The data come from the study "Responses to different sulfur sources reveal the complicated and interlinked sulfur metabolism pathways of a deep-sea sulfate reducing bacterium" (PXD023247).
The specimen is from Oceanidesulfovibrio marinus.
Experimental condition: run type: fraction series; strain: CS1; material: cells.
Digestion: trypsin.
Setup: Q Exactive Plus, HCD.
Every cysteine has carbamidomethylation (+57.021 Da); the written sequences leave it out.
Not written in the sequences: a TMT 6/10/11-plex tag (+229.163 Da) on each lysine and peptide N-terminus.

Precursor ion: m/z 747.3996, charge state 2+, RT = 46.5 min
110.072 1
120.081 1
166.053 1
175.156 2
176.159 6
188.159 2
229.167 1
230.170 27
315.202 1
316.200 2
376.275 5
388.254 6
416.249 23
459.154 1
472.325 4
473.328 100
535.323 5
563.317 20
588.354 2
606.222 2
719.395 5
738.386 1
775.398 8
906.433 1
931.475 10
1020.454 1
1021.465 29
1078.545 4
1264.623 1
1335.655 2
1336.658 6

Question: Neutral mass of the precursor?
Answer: 1492.785 Da, obtained as 2 × (m/z − 1.00728).

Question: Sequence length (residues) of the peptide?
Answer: 8 residues in total.

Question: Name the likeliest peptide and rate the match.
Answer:
  WFPDMDPK	0.99

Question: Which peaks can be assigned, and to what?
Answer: imm(F) at 120.081; intact tag at 230.170; y(1) at 376.275; a(1) at 388.254; b(1) at 416.249; int(PDMD) at 459.154; y(2) at 473.328; a(2) at 535.323; b(2) at 563.317; y(3) at 588.354; y(4) at 719.395; p-18(2+) at 738.386; b(4) at 775.398; b(5) at 906.433; y(6) at 931.475; b(6) at 1021.465; y(7) at 1078.545

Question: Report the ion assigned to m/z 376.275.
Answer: At m/z 376.275 the ion is y(1), which denotes the last residue (K), charge 1+.

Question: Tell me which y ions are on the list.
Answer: y1, y2, y3, y4, y6 and y7.

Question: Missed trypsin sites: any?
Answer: No missed sites.

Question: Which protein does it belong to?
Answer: Arylsulfatase (E8L03_07205, A0ABX6NNJ0), residues 168 to 175 (other genes whose proteins hold it: 1).